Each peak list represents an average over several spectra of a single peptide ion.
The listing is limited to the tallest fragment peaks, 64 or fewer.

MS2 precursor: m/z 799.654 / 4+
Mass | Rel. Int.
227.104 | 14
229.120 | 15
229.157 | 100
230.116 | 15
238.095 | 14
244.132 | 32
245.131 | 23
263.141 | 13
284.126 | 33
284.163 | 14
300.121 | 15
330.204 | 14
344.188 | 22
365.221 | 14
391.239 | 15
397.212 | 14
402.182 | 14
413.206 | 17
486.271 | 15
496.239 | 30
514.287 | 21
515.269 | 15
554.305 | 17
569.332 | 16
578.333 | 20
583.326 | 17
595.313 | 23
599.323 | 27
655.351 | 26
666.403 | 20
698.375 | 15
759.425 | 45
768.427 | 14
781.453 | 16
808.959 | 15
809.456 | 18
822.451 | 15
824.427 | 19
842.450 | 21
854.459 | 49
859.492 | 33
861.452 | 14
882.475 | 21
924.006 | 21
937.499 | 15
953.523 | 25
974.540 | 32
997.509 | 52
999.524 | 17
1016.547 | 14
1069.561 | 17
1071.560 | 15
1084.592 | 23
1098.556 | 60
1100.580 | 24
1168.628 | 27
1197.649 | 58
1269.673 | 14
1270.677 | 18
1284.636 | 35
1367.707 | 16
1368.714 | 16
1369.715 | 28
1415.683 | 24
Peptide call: AVVEGLEGSLNVPVSETVMWTN[Deamidated]NITYMLK - 90%; alternatively AVVEGLEGSLNVPVSETVMWTNN[Deamidated]ITYMLK - 5%
Modifications: deamidation on N22 | Monoisotopic mass: 3194.5879 Da | Share of listed intensity explained: 26% | Species: Escherichia coli
Marked peaks (best match): y3 391.239, y4 554.305, y5 655.351, y7 882.475, y8 997.509, y9 1098.556, y10 1284.636, y11 1415.683, b6 569.332, b7 698.375, b11 1069.561, b12 1168.628, b9-18 824.427, b10-18 937.499, internal-PVS 284.163, internal-PVSE 413.206

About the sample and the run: Source species: Escherichia coli. Spectra were acquired by HCD fragmentation.